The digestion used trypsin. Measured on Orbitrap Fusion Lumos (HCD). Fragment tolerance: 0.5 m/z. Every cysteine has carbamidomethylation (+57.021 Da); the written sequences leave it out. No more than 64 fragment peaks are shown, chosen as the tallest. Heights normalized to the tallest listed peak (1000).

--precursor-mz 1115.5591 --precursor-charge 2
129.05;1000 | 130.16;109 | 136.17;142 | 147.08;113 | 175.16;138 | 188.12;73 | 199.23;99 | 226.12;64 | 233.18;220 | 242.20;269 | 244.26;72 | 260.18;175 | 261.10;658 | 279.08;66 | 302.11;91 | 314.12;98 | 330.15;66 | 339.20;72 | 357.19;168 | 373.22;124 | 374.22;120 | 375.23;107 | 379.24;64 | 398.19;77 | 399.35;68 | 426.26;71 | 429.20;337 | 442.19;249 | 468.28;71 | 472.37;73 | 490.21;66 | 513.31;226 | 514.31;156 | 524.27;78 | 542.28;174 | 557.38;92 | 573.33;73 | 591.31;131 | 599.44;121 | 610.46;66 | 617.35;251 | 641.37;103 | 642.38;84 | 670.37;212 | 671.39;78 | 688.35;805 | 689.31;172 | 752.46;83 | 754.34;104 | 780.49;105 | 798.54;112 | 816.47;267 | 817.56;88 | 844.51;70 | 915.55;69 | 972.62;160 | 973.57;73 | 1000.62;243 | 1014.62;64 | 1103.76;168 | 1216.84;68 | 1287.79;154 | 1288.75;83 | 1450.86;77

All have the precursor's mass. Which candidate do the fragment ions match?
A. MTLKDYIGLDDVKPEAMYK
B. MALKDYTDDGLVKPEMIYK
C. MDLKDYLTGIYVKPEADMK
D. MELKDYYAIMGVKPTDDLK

Which one? D, MELKDYYAIMGVKPTDDLK. Matched ions (b and y): 4 for A, 4 for B, 1 for C and 18 for D.

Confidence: firm
Fragment ions: 129.05: y1-H2O | 136.17: Imm-Y | 147.08: y1 | 233.18: a2 | 242.20: y2-H2O | 260.18: y2 | 261.10: b2 | 357.19: y3-H2O or b3-NH3 | 374.22: b3 | 375.23: y3 | 472.37: y4-H2O | 490.21: y4 | 573.33: y5-H2O | 591.31: y5 | 599.44: b5-H2O | 617.35: b5 | 670.37: y6-H2O | 688.35: y6 | 689.31: y6+i | 752.46: a6 | 780.49: b6 | 798.54: y7-H2O or y14-H2O²⁺ | 816.47: y7 | 817.56: y7+i | 915.55: y8 | 972.62: y9 | 973.57: y9+i | 1014.62: b8 | 1103.76: y10 | 1216.84: y11 | 1287.79: y12 | 1288.75: y12+i | 1450.86: y13